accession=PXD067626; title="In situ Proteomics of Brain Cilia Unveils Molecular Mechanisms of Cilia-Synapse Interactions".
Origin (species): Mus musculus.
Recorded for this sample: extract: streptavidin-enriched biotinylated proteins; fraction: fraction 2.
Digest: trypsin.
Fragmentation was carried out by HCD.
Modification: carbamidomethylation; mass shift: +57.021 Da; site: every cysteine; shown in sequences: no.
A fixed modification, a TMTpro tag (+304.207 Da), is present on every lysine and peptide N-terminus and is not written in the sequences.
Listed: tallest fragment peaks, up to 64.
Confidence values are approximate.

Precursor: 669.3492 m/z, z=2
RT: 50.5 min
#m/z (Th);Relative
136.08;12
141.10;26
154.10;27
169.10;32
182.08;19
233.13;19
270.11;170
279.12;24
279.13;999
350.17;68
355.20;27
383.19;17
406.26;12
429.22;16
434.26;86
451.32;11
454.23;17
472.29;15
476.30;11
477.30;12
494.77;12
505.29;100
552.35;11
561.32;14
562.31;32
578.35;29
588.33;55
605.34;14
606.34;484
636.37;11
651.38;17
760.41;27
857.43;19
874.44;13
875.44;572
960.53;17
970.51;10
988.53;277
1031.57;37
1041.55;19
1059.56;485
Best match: EATPGDIAPY
Assignment confidence: 0.99
Modified residues: only the fixed ones | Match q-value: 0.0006 | Taxon: Mus musculus | Stretches of unproven order: P4-G5
Fragment ions:
136.08 → Imm-Y
141.10 → int. AP-CO
169.10 → int. AP
182.08 → y1+
270.11 → int. PGD
279.13 → y2+
350.17 → y3+
383.19 → int. PGDI
406.26 → a1+
434.26 → b1+
454.23 → int. PGDIA
477.30 → a2+
505.29 → b2+
578.35 → a3+
588.33 → b3-H2O+
606.34 → b3+
760.41 → b5+
857.43 → b6-H2O+
875.44 → b6+
960.53 → a7+
970.51 → b7-H2O+
988.53 → b7+
1031.57 → a8+
1041.55 → b8-H2O+
1059.56 → b8+